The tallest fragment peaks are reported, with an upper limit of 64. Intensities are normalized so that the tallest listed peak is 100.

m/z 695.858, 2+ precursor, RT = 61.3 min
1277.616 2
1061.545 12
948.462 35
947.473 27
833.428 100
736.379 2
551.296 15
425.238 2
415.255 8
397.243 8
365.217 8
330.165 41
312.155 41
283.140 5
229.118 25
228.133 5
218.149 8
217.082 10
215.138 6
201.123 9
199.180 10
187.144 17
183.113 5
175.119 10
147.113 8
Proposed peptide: LDTIN(deam)PGQWFAK
Confidence: very likely
Formula: C65H95N15O19
Theoretical neutral mass: 1389.6929 Da
Explained intensity: 83%
Annotated peaks: 147.11 = y1, 187.14 = internal-TI-CO, 201.12 = a2, 215.14 = internal-TI, 217.08 = internal-DT, 218.15 = y2, 229.12 = b2, 283.14 = internal-PGQ, 312.16 = b3-H2O, 330.17 = b3, 365.22 = y3, 425.24 = b4-H2O, 551.30 = y4, 736.38 = y6, 833.43 = y7, 948.46 = y8, 1061.55 = y9, 1277.62 = y11

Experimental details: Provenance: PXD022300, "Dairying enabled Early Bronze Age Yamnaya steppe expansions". Sample details: organism: Homo sapiens; material: dental calculus (ancient). Enzymatic digestion was performed using trypsin. Spectra were acquired on Q Exactive HF.